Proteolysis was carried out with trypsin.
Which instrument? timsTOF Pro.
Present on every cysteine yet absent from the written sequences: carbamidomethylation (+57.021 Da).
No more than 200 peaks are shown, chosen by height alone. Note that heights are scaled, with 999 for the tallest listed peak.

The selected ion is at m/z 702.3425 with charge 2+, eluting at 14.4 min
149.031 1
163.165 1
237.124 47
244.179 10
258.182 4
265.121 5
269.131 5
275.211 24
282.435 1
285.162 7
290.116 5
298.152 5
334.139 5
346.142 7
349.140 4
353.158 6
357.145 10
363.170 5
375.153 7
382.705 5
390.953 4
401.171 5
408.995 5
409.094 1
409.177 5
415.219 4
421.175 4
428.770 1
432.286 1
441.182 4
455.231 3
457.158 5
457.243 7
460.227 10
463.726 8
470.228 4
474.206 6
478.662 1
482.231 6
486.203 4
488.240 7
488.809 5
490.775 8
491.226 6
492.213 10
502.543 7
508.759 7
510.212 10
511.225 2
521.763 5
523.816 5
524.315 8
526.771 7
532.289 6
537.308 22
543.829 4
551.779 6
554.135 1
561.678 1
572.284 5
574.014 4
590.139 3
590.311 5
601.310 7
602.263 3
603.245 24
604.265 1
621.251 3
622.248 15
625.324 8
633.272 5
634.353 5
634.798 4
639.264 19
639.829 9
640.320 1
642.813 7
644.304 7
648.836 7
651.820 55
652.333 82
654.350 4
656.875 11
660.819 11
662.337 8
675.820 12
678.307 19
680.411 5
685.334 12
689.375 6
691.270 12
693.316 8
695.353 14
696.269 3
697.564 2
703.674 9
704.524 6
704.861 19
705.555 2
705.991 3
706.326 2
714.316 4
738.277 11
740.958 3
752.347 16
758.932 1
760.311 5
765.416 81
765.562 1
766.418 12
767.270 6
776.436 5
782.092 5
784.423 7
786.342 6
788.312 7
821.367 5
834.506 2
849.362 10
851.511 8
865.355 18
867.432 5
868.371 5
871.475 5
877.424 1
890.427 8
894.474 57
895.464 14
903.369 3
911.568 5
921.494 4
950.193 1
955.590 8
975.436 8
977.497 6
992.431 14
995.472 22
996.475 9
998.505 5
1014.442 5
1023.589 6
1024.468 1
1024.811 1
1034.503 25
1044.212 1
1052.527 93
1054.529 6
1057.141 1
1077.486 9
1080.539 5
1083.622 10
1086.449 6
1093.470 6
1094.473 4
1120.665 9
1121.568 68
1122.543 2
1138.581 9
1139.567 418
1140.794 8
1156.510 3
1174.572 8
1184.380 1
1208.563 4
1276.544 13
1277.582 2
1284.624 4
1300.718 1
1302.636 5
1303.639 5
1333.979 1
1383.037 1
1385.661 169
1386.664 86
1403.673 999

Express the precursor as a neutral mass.
1402.670 Da, i.e. (m/z − 1.00728) × 2.

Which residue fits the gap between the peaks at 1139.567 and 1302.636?
Measured gap 163.069 versus residue mass 163.063: a match to tyrosine (Y).

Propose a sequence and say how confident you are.
TYSGTQ(+0.98)IDFDKK
Chance of being right: 99%

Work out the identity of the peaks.
precursor+	1403.673
y10+	1139.567
y9+	1052.527
y5+	652.333
y6+	765.416
y10-H2O+	1121.568
y7+	894.474
y11++	651.820
a2+	237.124
y9-H2O+	1034.503
y2+	275.211
y4+	537.308
b6+	639.264
b7+	752.347
b6-NH3+	622.248
y6+ isotope	766.418
b5-H2O+	492.213
b8-H2O+	849.362
y9++	526.771
int SGTQ(+0.98)	375.153
y11-H2O++	642.813
y8-H2O+	977.497
b4+	409.177
b9+	1014.442
b3-H2O+	334.139
y11+ isotope	1303.639
b2+	265.121
y11+	1302.636
y2-NH3+	258.182
y11-H2O+	1284.624
b6-H2O+	621.251
y10-NH3+	1122.543
y7-NH3+	877.424